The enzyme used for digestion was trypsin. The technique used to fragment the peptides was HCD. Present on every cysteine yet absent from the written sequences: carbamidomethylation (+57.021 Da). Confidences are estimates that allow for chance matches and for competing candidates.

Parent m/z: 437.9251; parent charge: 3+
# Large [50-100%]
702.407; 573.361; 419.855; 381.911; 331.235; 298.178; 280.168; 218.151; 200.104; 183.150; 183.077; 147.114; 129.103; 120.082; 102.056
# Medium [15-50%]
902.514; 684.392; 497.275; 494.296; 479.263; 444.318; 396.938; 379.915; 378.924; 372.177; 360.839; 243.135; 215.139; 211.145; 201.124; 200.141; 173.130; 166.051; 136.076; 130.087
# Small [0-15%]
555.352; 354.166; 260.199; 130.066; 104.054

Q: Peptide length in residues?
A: It has 12 residues.

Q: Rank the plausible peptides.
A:
1) AQPLSLEELLAK 99%

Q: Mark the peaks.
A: 147.114 -> y1 | 218.151 -> y2 | 331.235 -> y3 | 444.318 -> y4 | 573.361 -> y5 | 702.407 -> y6 | 200.104 -> b2 | 497.275 -> b5 | 129.103 -> y1-18 | 130.087 -> y1-17 | 200.141 -> y2-18 | 201.124 -> y2-17 | 555.352 -> y5-18 | 684.392 -> y6-18 | 183.077 -> b2-17 | 479.263 -> b5-18 | 183.150 -> int PL-28 | 211.145 -> int PL | 215.139 -> int LE-28 | 243.135 -> int LE | 280.168 -> int PLS-18 | 298.178 -> int PLS | 354.166 -> int LEE-18 | 372.177 -> int LEE | 102.056 -> imm. E

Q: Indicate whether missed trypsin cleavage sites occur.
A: None.

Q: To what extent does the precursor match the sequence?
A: The calculated m/z is 437.9221, so the error is +6.8 ppm.